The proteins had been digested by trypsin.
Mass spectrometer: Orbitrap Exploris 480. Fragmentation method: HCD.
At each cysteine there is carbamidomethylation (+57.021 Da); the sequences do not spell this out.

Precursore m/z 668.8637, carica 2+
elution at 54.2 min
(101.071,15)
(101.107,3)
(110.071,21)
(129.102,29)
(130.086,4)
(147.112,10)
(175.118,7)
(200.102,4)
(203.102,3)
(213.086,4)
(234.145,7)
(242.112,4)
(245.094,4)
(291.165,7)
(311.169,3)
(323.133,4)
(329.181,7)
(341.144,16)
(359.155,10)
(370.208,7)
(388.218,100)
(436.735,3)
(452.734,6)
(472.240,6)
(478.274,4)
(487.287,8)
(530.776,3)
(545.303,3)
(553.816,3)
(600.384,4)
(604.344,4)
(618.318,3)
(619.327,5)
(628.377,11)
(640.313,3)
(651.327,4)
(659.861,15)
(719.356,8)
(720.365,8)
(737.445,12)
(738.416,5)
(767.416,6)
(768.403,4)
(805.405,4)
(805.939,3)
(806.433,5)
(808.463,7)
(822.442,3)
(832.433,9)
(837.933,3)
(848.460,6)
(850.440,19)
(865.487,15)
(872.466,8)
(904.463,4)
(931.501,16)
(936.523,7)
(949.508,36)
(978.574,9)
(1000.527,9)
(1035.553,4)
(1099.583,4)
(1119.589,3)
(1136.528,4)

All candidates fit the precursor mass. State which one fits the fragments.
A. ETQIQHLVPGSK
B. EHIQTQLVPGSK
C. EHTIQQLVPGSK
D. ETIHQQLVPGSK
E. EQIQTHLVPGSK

It is A, ETQIQHLVPGSK. The number of matched b and y ions is 13 for A, 8 for B, 8 for C, 9 for D and 8 for E.

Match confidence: 99%
Ion assignments:
imm. Q 101.071
imm. K 101.107
imm. H 110.071
y1-H2O 129.102
y1-NH3 130.086
y1 147.112
a2 203.102
b2-H2O 213.086
y2 234.145
int PGS 242.112
y3 291.165
b3-H2O 341.144
b3 359.155
y4-H2O 370.208
y4 388.218
b4 472.240
int QHLV 478.274
y5 487.287
y10-NH3^2 545.303
y10^2 553.816
y11^2 604.344
p-H2O^2 659.861
a7 822.442
b7-H2O 832.433
y8-NH3 848.460
b7 850.440
y8 865.487
b8-H2O 931.501
b8 949.508
y9 978.574